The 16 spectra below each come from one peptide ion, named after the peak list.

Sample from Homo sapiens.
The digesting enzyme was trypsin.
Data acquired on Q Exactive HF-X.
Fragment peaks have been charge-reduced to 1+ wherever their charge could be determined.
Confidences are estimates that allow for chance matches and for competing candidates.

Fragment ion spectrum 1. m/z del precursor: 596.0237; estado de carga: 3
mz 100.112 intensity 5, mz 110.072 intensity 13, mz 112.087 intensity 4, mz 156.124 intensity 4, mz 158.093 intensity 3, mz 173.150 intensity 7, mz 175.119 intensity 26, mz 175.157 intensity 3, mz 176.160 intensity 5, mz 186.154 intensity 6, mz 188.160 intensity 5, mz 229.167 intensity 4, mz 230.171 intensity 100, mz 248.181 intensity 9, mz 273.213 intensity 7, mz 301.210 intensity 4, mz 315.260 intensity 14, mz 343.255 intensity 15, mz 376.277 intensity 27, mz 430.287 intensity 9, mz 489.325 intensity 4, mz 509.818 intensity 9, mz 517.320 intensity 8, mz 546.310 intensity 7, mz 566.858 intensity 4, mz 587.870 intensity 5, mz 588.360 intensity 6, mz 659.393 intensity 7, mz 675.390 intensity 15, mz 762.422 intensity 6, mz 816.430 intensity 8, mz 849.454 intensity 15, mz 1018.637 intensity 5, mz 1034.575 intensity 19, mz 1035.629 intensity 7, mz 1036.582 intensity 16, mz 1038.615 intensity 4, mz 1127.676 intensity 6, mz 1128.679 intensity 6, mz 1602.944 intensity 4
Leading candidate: (tmt)-ASGTLPSQPK(tmt)VSR
Estimated confidence: 0.90
Assignments: tag ion at 230.171; y1 at 175.119; a1 at 273.213; b4 at 546.310; b5 at 659.393; y8 iso1 at 1128.679; y8 at 1127.676; b1 at 301.210; immonium R-NH3 at 112.087; y1-NH3 at 158.093

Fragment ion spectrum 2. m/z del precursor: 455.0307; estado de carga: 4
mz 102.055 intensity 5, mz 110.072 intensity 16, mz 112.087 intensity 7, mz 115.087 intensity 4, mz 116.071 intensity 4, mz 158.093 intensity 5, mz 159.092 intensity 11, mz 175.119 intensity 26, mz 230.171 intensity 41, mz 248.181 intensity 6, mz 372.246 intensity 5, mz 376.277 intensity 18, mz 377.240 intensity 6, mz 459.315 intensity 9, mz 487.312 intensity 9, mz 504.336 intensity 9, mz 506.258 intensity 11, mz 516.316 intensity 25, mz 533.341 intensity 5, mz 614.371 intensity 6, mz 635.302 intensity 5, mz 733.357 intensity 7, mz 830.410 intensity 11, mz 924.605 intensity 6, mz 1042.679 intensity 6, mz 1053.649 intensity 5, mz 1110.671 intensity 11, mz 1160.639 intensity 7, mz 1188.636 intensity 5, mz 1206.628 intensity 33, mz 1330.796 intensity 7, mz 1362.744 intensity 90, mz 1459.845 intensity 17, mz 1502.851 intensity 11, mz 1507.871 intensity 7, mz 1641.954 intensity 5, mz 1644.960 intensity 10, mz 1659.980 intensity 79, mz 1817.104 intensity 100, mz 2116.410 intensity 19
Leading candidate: (tmt)-TRPK(tmt)EGWQK(tmt)
Estimated confidence: 0.90
Assignments: parent at 1817.104; tag ion at 230.171; y1 at 376.277; b6-NH3 at 1110.671; immonium W at 159.092; y2 at 504.336; b2 at 487.312; y7 at 1330.796; immonium R-NH3 at 112.087; b4-NH3 at 924.605; immonium E at 102.055; b5-NH3 at 1053.649

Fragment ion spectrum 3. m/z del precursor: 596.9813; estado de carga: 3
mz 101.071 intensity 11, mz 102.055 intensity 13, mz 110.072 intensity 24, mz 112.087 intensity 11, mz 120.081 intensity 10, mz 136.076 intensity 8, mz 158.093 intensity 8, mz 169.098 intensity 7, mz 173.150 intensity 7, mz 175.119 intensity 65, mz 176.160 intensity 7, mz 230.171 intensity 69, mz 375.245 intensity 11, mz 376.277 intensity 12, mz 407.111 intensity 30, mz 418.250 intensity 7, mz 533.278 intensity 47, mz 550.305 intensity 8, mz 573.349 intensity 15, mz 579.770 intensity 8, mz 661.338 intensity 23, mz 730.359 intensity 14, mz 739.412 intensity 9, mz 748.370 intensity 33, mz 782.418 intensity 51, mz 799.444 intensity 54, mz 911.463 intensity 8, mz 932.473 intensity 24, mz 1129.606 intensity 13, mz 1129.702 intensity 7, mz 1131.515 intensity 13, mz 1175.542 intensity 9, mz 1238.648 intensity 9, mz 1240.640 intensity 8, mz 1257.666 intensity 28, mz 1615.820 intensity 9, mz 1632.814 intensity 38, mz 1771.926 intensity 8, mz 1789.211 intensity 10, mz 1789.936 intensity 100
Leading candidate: (tmt)-STDQSLEPERLER
Estimated confidence: 0.99
Assignments: tag ion at 230.171; y1 at 175.119; y6 at 799.444; y6-NH3 at 782.418; b3 at 533.278; b5 at 748.370; b4 at 661.338; y4 at 573.349; b5-H2O at 730.359; immonium E at 102.055; immonium Q at 101.071; immonium R-NH3 at 112.087; y10-H2O at 1238.648; y1-NH3 at 158.093; y7-NH3 at 911.463; b2 at 418.250

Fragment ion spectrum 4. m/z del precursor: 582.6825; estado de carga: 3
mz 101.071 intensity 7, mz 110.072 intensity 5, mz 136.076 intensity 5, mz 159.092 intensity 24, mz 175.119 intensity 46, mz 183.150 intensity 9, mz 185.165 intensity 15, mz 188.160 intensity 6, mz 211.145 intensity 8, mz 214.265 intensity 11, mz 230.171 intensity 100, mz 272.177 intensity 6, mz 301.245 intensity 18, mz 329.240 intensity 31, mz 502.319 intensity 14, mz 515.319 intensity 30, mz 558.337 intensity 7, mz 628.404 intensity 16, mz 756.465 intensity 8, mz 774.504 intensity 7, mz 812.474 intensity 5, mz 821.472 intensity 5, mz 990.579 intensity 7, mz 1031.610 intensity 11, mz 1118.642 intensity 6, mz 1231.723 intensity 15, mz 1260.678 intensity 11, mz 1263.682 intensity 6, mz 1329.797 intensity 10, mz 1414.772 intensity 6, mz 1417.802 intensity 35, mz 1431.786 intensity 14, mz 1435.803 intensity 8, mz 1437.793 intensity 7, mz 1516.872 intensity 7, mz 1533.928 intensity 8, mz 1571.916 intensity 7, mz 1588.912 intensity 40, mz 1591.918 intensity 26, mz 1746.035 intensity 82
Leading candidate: (tmt)-VWLQSEK(tmt)LER
Estimated confidence: 0.99
Assignments: tag ion at 230.171; parent at 1746.035; y1 at 175.119; y9 at 1417.802; b1 at 329.240; b2 at 515.319; immonium W at 159.092; a1 at 301.245; b3 at 628.404; y8 at 1231.723; b7 at 1329.797; b4 at 756.465; y4 at 774.504; b9 at 1571.916; y6 at 990.579; immonium Q at 101.071; y7 at 1118.642

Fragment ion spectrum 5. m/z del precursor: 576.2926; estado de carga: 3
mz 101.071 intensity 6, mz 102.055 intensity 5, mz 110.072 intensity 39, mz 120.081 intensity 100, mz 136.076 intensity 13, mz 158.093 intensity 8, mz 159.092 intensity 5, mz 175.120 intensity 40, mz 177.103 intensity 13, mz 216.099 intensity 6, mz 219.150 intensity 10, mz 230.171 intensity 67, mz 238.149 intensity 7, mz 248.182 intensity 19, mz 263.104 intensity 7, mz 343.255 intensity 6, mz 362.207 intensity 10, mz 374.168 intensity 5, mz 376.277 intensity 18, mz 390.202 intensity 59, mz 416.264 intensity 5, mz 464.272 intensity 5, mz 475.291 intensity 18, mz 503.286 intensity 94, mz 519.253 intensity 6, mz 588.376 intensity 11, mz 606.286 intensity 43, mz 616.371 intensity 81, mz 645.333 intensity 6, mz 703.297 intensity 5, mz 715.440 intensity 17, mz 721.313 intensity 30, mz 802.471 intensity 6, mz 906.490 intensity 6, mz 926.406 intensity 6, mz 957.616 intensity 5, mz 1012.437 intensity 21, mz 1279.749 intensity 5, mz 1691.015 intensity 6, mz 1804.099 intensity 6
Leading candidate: (tmt)-C(cam)LLVSGFDSQSER
Estimated confidence: 0.99
Assignments: immonium F at 120.081; b2 at 503.286; b3 at 616.371; tag ion at 230.171; b1 at 390.202; y5 at 606.286; y1 at 175.120; y6 at 721.313; y9 at 1012.437; a2 at 475.291; b4 at 715.440; a3 at 588.376; a1 at 362.207; y1-NH3 at 158.093; int FD at 263.104; immonium Q at 101.071; y4 at 519.253; int SQ at 216.099; b5 at 802.471; y6-H2O at 703.297; immonium E at 102.055; y3-NH3 at 374.168

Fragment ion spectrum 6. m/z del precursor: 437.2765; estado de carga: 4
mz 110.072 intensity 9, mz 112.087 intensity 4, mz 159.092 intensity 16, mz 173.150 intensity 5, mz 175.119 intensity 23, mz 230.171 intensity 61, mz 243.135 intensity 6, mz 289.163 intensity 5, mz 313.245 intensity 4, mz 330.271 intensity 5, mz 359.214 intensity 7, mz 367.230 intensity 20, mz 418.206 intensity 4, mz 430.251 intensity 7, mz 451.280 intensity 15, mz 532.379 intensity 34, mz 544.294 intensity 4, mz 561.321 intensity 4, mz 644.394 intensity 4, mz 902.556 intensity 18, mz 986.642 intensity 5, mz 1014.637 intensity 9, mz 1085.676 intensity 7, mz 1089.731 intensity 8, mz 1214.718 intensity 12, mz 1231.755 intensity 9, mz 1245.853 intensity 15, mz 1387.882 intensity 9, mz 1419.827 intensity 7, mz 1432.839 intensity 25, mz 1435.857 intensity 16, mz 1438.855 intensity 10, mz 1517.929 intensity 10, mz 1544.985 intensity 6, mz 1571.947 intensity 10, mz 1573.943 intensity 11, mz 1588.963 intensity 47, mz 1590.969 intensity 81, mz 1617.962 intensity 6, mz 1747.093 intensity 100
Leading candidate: (tmt)-EANK(tmt)LAEK(tmt)R
Estimated confidence: 0.99
Assignments: tag ion at 230.171; y2 at 532.379; y1 at 175.119; b4++ at 451.280; b7 at 1214.718; y8 at 1387.882; b5 at 1014.637; b6 at 1085.676; b1 at 359.214; b2 at 430.251; a5 at 986.642; y3-NH3 at 644.394; immonium R-NH3 at 112.087; b3 at 544.294

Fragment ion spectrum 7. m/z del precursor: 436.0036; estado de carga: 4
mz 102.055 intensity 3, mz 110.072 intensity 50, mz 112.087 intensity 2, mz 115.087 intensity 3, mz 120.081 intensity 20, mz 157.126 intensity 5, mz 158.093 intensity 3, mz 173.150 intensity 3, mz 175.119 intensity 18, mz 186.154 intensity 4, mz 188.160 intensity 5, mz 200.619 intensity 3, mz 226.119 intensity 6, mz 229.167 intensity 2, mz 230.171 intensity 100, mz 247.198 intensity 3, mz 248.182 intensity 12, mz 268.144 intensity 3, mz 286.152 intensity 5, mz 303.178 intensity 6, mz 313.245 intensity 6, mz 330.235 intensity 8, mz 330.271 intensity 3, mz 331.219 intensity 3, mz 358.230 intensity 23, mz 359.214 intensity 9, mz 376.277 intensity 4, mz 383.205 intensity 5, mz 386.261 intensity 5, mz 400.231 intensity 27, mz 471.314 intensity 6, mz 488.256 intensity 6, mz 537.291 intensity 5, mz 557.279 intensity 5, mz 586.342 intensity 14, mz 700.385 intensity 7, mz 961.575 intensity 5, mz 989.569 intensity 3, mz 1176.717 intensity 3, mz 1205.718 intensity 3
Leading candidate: (tmt)-QLDNFK(tmt)HPQR
Estimated confidence: 0.99
Assignments: tag ion at 230.171; immonium H at 110.072; y3 at 400.231; b1 at 358.230; immonium F at 120.081; y1 at 175.119; b3 at 586.342; a1 at 330.235; b4 at 700.385; b2 at 471.314; int PQ at 226.119; y2 at 303.178; y3-NH3 at 383.205; y2-NH3 at 286.152; y4 at 537.291; y1-NH3 at 158.093; y3++ at 200.619; immonium R-NH3 at 112.087

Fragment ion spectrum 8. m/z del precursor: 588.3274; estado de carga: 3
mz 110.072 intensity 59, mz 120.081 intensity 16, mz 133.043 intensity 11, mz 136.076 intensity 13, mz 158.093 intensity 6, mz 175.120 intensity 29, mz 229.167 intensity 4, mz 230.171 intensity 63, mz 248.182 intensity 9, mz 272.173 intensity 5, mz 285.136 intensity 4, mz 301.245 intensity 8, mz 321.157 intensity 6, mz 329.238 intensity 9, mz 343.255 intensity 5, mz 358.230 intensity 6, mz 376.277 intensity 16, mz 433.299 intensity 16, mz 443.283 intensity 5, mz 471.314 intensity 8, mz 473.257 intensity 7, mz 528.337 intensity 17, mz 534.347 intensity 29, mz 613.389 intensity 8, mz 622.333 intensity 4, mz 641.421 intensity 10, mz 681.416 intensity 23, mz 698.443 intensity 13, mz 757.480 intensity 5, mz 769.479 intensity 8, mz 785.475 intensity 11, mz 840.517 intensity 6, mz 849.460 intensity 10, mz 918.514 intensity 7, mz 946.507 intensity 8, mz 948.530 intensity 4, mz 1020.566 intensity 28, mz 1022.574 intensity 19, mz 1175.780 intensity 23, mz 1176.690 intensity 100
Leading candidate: (tmt)-GALGLGSC(cam)HFTGK(tmt)
Estimated confidence: 0.99
Assignments: tag ion at 230.171; immonium H at 110.072; y3 at 534.347; y4 at 681.416; b4 at 528.337; y1 at 376.277; immonium F at 120.081; y2 at 433.299; b6 at 698.443; immonium C(cam) at 133.043; b7 at 785.475; b5 at 641.421; b3 at 471.314; b2 at 358.230; a7 at 757.480

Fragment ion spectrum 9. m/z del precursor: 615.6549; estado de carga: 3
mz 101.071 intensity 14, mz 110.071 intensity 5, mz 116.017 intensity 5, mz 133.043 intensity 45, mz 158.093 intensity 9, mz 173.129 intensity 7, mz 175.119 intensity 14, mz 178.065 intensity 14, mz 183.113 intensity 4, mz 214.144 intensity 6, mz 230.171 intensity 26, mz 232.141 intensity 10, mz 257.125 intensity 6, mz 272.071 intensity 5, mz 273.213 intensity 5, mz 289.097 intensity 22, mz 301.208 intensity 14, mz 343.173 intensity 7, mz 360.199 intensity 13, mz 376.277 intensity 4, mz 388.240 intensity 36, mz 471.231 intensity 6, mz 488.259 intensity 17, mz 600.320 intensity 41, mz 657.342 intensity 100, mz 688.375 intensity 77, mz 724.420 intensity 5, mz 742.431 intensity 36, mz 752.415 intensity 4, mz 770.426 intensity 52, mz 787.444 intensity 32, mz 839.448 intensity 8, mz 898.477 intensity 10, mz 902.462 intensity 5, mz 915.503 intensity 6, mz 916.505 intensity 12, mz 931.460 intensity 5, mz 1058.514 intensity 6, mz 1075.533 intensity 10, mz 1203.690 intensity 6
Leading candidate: (tmt)-ASPDGLC(cam)QVSLQQGR
Estimated confidence: 0.99
Assignments: b5 at 657.342; y6 at 688.375; b6 at 770.426; immonium C(cam) at 133.043; b4 at 600.320; a6 at 742.431; b2 at 388.240; y7 at 787.444; tag ion at 230.171; int C(cam)Q at 289.097; y4 at 488.259; y1 at 175.119; immonium Q at 101.071; b1 at 301.208; y3 at 360.199; y9 at 1075.533; y2 at 232.141; y8-NH3 at 898.477; y1-NH3 at 158.093; y3-NH3 at 343.173; b8 at 1058.514; y8 at 915.503; y4-NH3 at 471.231; int QQ at 257.125; a1 at 273.213; b6-H2O at 752.415

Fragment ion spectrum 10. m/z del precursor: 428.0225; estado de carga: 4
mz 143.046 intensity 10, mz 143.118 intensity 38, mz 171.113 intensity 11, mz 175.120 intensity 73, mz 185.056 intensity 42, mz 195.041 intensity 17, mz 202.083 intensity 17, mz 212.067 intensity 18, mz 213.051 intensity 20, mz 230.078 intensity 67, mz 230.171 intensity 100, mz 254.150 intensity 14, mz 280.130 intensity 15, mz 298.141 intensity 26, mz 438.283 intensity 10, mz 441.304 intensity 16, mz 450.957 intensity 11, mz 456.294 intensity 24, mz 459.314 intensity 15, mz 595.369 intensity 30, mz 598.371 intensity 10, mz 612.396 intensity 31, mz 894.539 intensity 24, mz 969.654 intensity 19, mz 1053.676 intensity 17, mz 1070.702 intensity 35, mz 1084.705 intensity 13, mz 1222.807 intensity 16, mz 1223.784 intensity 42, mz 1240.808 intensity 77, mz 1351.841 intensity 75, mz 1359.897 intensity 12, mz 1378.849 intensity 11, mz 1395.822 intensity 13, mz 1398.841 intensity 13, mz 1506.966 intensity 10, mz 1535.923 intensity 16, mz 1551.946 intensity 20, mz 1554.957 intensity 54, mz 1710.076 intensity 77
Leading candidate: (tmt)-K(tmt)LDNTK(tmt)FR
Estimated confidence: 0.90
Assignments: tag ion at 230.171; y1 at 175.120; b4-H2O++ at 456.294; y5 at 894.539

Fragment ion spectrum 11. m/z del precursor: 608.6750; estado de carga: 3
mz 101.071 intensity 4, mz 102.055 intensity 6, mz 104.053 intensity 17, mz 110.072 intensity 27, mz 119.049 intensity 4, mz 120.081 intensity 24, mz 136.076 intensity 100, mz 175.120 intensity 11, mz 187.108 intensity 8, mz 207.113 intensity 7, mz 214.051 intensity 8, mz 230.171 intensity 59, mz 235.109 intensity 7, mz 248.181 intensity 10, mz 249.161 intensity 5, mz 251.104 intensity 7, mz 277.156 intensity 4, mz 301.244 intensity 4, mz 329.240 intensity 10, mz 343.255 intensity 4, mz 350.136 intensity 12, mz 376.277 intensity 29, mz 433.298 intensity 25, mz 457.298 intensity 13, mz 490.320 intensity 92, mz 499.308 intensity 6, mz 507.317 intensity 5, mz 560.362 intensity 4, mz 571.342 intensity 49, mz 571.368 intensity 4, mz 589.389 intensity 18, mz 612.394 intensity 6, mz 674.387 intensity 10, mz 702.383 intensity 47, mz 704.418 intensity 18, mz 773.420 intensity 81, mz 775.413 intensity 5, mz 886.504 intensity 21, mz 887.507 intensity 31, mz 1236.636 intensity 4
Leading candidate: (tmt)-VQNMALYADVGGK(tmt)
Estimated confidence: 0.99
Assignments: immonium Y at 136.076; y3 at 490.320; b5 at 773.420; tag ion at 230.171; b3 at 571.342; b4 at 702.383; y1 at 376.277; y2 at 433.298; b6 at 886.504; y4 at 589.389; y5 at 704.418; immonium M at 104.053; b2 at 457.298; int YAD at 350.136; b1 at 329.240; a4 at 674.387; int YA at 235.109; int YA-CO at 207.113; int LY-CO at 249.161; int LY at 277.156; immonium Q at 101.071; a1 at 301.244

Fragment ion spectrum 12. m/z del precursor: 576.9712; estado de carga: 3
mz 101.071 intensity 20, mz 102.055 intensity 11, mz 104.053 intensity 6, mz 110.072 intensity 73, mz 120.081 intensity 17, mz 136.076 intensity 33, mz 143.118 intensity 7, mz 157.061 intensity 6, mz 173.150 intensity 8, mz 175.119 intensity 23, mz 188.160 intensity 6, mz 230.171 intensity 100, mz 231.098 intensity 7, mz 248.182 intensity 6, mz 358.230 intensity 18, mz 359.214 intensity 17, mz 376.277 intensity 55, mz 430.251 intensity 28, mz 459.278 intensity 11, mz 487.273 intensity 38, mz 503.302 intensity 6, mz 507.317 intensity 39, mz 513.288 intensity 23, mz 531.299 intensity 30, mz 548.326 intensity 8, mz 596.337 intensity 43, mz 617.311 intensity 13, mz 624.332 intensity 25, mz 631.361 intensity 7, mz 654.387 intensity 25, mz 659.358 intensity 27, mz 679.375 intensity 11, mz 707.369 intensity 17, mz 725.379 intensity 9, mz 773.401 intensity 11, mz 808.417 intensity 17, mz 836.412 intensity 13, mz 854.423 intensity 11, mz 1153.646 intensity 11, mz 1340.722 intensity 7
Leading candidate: (tmt)-EATQNSSQFMK(tmt)
Estimated confidence: 0.99
Assignments: tag ion at 230.171; y1 at 376.277; y2 at 507.317; b3 at 531.299; b2 at 430.251; b4 at 659.358; y3 at 654.387; b3-H2O at 513.288; immonium Q at 101.071; immonium F at 120.081; b1 at 359.214; b5 at 773.401; immonium E at 102.055; a4 at 631.361; immonium M at 104.053; a3 at 503.302

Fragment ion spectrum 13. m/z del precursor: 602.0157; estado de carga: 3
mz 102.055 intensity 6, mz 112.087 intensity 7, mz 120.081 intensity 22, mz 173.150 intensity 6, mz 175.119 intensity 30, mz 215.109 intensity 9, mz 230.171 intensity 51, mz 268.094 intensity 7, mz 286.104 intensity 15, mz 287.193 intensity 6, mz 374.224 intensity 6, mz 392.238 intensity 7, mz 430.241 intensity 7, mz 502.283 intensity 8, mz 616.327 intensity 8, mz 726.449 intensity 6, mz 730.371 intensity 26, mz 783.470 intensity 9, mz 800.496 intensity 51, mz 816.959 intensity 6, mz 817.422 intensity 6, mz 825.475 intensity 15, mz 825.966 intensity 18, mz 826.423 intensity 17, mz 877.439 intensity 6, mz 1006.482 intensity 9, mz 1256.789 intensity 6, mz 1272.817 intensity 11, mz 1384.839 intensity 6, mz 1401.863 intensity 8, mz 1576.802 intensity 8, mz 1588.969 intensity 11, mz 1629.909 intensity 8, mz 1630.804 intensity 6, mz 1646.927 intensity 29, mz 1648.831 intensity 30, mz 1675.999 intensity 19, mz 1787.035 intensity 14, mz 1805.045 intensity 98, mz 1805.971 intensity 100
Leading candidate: (ac)-SSSVEQK(tmt)K(tmt)GPTR
Estimated confidence: 0.90
Assignments: tag ion at 230.171; y1 at 175.119; b3-H2O at 286.104; y7 at 1272.817; b11 at 1629.909; y8 at 1401.863; y4 at 430.241; immonium R-NH3 at 112.087; y8-NH3 at 1384.839; a1 at 102.055

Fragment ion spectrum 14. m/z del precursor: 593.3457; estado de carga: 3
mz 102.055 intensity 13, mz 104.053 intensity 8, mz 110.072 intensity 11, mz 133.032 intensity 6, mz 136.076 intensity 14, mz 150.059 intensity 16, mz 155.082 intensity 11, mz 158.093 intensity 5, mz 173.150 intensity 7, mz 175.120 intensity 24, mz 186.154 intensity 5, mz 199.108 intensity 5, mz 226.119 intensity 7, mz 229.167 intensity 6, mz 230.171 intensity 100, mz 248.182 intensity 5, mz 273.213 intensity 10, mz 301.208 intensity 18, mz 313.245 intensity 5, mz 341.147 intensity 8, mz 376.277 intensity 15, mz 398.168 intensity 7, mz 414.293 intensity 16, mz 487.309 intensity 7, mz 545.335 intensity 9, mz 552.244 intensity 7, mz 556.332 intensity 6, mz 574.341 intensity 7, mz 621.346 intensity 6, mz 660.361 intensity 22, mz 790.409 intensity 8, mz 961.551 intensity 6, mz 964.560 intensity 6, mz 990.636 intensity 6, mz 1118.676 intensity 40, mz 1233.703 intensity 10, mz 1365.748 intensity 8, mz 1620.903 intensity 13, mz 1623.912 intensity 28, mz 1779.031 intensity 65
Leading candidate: (tmt)-ALMDEVVK(tmt)ATSR
Estimated confidence: 0.90
Assignments: tag ion at 230.171; y8 at 1118.676; y1 at 175.120; b4 at 660.361; b1 at 301.208; b2 at 414.293; immonium E at 102.055; y9 at 1233.703; a1 at 273.213; b3 at 545.335; immonium M at 104.053; y1-NH3 at 158.093

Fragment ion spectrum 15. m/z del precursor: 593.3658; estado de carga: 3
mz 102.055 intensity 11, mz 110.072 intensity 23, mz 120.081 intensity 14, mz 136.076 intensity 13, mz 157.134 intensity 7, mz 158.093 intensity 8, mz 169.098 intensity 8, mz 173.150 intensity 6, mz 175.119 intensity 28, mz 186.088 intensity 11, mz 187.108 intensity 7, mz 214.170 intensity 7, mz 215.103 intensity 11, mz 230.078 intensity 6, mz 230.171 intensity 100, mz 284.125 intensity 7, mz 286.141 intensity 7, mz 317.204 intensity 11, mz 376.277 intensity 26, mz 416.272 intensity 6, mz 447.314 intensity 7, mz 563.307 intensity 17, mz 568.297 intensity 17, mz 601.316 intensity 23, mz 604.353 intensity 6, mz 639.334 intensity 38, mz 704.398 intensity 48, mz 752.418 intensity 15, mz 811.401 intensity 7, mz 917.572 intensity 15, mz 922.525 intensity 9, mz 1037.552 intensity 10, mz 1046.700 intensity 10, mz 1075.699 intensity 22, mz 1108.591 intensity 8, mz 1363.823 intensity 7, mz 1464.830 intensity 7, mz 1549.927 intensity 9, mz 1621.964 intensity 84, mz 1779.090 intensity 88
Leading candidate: (tmt)-SVSTLK(tmt)PC(cam)AK(tmt)
Estimated confidence: 0.90
Assignments: tag ion at 230.171; y4 at 704.398; y1 at 376.277; b1 at 317.204; y2 at 447.314; b2 at 416.272; b4 at 604.353

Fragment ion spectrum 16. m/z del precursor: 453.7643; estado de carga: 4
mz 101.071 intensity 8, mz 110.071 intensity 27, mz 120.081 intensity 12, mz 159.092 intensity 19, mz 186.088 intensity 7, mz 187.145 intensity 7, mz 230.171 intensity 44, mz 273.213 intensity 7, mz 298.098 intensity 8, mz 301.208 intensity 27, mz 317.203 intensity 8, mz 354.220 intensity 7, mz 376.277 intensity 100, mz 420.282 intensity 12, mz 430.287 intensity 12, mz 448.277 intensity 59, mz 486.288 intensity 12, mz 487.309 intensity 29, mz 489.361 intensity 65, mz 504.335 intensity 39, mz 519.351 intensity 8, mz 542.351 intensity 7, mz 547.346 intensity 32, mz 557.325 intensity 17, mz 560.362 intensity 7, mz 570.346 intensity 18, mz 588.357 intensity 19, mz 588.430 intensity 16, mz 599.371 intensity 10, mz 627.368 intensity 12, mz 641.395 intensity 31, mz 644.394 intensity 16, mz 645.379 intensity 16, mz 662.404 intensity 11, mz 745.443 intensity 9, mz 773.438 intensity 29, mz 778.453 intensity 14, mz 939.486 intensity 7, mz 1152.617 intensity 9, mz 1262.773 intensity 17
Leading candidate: (tmt)-AFVLTLC(cam)HHQK(tmt)
Estimated confidence: 0.99
Assignments: y1 at 376.277; b2 at 448.277; tag ion at 230.171; y2 at 504.335; b3 at 547.346; y3 at 641.395; y2-NH3 at 487.309; immonium H at 110.071; b1 at 301.208; y4 at 778.453; immonium F at 120.081; a2 at 420.282; y7 at 1152.617; a3 at 519.351; immonium Q at 101.071; int C(cam)H at 298.098; a1 at 273.213